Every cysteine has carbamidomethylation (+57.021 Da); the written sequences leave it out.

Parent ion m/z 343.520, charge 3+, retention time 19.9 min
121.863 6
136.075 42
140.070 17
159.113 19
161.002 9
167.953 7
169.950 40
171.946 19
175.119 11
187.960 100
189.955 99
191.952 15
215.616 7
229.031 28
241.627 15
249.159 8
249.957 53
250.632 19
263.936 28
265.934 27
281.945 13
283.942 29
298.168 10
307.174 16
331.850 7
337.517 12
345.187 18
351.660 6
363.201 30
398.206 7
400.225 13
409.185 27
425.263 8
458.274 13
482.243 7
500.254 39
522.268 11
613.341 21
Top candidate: QTSVLHTSR
Estimated probability: 99%
Could also be: none found
Molecular formula: C42H73N15O15
Calculated monoisotopic mass: 1027.5411 Da
Intensity explained: 25%
Bond coverage: 5 of 8
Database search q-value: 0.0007
Order not fixed by the main ion series: Q1-T2, S3-V4, T7-S8
Ions assigned: 500.254 y4, 363.201 y3, 613.341 y5, 250.632 y4++, 345.187 y3-H2O, 307.174 y5++, 241.627 y4-H2O++, 400.225 y7++, 337.517 precursor-H2O+++, 175.119 y1, 298.168 y5-H2O++, 482.243 y4-H2O, 398.206 b4-H2O

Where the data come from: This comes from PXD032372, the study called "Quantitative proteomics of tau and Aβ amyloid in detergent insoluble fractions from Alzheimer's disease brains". The sample was obtained from Homo sapiens. Sample conditions: material: frontal cortex; clinical group: Alzheimer's disease. Enzyme used for proteolysis: trypsin. Precursors were fragmented using HCD; instrument: Orbitrap Eclipse.